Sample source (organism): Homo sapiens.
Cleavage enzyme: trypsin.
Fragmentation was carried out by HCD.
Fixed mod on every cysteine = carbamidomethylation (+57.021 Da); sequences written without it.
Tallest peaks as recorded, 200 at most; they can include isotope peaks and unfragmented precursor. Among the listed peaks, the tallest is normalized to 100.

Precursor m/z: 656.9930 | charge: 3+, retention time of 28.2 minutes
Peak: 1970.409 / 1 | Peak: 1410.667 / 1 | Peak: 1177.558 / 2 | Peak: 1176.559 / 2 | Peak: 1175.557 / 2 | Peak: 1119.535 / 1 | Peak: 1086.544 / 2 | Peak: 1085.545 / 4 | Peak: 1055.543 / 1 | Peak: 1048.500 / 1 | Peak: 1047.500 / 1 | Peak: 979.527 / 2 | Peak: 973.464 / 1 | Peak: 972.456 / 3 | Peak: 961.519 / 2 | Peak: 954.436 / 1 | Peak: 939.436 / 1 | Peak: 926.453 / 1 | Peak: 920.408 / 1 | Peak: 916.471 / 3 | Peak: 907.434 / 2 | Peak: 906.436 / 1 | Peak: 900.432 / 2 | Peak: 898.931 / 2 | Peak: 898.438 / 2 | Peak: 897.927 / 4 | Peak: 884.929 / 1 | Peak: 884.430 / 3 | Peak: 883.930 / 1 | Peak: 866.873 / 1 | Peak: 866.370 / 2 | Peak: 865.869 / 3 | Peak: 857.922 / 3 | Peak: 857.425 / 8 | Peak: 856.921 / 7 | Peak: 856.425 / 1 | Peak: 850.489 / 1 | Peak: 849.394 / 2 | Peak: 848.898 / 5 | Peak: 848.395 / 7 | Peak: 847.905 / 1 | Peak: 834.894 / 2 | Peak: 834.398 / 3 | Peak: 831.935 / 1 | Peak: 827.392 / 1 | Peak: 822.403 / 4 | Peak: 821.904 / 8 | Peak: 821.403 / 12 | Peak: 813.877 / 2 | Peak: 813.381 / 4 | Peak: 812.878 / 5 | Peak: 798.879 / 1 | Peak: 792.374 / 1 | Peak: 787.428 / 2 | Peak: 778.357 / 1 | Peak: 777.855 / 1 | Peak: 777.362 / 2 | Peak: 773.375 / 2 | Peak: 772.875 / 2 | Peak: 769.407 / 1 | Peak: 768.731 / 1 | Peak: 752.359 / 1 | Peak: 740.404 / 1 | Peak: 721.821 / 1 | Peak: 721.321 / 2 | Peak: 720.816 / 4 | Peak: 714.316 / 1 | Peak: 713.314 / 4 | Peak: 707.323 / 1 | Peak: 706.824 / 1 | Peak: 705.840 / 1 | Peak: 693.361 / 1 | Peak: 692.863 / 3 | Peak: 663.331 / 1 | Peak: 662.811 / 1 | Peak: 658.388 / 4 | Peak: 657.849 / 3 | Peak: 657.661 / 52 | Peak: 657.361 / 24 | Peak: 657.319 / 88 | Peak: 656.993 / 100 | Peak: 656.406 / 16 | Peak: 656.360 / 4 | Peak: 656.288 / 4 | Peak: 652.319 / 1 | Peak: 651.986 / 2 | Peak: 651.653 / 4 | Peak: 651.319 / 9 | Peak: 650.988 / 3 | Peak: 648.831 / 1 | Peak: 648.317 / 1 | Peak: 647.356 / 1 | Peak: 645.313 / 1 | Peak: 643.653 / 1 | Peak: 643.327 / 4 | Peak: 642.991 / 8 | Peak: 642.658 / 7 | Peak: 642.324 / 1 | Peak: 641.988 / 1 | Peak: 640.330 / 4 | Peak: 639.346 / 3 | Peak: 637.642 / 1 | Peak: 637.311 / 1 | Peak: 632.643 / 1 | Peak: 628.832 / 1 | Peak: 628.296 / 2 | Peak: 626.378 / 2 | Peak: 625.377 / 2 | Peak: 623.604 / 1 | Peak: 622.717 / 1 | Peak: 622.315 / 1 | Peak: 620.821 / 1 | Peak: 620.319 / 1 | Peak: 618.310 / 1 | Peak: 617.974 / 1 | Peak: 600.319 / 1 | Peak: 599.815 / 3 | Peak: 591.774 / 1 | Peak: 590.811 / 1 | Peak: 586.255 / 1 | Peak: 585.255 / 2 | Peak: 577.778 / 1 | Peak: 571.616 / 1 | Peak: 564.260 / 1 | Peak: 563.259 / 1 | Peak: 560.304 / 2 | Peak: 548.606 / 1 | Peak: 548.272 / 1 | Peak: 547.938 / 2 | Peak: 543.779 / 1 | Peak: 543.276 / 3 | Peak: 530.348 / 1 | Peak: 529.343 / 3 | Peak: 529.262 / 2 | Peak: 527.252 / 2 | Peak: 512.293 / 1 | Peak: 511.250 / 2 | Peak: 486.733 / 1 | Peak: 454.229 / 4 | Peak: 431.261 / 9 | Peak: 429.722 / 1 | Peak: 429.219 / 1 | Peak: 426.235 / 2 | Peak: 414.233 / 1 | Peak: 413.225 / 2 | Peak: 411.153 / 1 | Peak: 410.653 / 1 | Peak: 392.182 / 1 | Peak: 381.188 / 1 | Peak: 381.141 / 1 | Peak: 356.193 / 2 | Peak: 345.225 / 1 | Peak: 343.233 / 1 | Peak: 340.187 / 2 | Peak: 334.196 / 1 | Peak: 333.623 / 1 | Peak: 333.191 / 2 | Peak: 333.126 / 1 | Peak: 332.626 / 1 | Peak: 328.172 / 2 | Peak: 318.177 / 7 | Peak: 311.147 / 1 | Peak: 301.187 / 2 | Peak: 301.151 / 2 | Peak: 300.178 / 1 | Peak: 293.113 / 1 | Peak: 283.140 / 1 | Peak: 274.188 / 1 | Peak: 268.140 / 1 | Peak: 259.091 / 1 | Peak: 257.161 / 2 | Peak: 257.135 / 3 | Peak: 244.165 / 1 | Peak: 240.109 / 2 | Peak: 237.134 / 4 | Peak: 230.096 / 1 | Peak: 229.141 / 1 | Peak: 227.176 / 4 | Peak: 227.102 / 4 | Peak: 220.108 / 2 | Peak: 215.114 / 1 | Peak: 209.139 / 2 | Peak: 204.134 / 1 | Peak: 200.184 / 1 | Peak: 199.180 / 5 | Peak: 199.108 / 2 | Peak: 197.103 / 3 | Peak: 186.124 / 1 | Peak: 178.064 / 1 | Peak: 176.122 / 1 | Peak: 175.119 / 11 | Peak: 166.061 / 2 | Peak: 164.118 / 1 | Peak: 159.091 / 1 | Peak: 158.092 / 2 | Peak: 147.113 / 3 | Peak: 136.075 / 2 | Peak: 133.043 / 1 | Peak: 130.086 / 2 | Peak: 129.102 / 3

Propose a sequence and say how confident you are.
(carb)-GRAPCAGPSREEELAAVR [0.99]

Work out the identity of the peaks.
{"656.993": "parent(3+)", "821.403": "y15(2+)", "175.119": "y1", "651.319": "parent-NH3(3+)", "821.904": "y15(2+)+i", "857.425": "y16(2+)+i", "848.395": "b16(2+)", "856.921": "y16(2+)", "848.898": "b16(2+)+i", "812.878": "b15(2+)", "813.381": "b15(2+)+i", "651.653": "parent-NH3(3+)+i", "720.816": "b13(2+)", "713.314": "b7", "897.927": "b17(2+)", "822.403": "y15(2+)+2i", "257.135": "b2", "650.988": "parent-H2O(3+)", "916.471": "y8", "692.863": "y13(2+)", "857.922": "y16(2+)+2i", "529.343": "y5", "772.875": "y14(2+)", "721.321": "b13(2+)+i", "813.877": "b15(2+)+2i", "777.362": "b14(2+)", "773.375": "y14(2+)+i", "328.172": "b3", "849.394": "b16(2+)+2i", "651.986": "parent-NH3(3+)+2i", "240.109": "b2-NH3", "158.092": "y1-NH3", "787.428": "y7", "585.255": "b5", "547.938": "y15(3+)", "527.252": "b10(2+)", "257.161": "y2-NH3", "274.188": "y2", "721.821": "b13(2+)+2i", "530.348": "y5+i", "693.361": "y13(2+)+i", "311.147": "b3-NH3", "620.319": "y11-NH3(2+)", "628.832": "y11(2+)", "648.831": "y12-NH3(2+)", "548.272": "y15(3+)+i", "548.606": "y15(3+)+2i", "926.453": "y17-NH3(2+)", "714.316": "b7+i", "229.141": "a2", "133.043": "C(cam) immonium", "591.774": "b11(2+)", "571.616": "y16(3+)", "300.178": "a3", "345.225": "y3", "652.319": "parent-NH3(3+)+3i", "176.122": "y1+i", "586.255": "b5+i", "620.821": "y11-NH3(2+)+i", "1055.543": "y9-NH3"}